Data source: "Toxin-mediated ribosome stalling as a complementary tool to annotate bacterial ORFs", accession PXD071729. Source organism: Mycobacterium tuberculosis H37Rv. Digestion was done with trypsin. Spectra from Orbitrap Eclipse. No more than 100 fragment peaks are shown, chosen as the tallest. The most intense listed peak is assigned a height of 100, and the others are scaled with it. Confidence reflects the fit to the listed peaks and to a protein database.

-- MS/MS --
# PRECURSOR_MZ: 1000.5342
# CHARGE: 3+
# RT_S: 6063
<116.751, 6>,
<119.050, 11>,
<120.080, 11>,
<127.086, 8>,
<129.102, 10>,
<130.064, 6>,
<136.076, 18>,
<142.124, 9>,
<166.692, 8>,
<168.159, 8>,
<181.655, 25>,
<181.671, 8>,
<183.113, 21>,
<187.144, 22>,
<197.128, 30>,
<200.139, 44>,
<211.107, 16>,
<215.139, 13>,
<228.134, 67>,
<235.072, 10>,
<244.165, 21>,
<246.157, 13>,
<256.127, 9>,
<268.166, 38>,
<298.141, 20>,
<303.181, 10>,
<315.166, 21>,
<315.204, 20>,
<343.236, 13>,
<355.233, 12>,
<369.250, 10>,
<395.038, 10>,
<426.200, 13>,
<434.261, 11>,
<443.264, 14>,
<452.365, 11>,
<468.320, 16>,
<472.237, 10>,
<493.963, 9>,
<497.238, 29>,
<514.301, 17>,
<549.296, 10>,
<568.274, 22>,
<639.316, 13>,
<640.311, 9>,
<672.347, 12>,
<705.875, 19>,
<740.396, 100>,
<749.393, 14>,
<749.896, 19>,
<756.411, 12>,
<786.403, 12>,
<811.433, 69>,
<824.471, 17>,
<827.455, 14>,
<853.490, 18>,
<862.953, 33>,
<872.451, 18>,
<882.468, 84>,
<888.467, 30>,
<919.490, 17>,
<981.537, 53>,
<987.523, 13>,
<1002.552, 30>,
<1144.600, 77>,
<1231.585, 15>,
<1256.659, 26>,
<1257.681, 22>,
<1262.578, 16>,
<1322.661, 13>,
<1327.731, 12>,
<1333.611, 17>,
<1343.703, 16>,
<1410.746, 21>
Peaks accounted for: 244.17 = y2, 315.20 = y3, 443.26 = y5, 514.30 = y6, 740.40 = y8, 811.43 = y9, 882.47 = y10, 981.54 = y11, 1144.60 = y12, 228.13 = b2, 315.17 = b3, 853.49 = b8, 129.10 = y1-H2O, 211.11 = b2-NH3, 298.14 = b3-NH3, 862.95 = b17-H2O^2+, 919.49 = b18-H2O^2+, 200.14 = a2, 187.14 = internal-TL-CO, 197.13 = internal-TL-H2O, 215.14 = internal-TL, 426.20 = internal-PEAGA, 497.24 = internal-PEAGAA, 136.08 = imm. Y
Candidates:
* NLSPTAIRPSYGLAEATLYVAAPEAGAAPK 0.90
Chemical formula: C135H215N35O42 | Calculated monoisotopic mass: 2998.5764 Da | Precursor mass error: +1.5 ppm | Matched intensity: 53% | Cleavage: one end was not made by the enzyme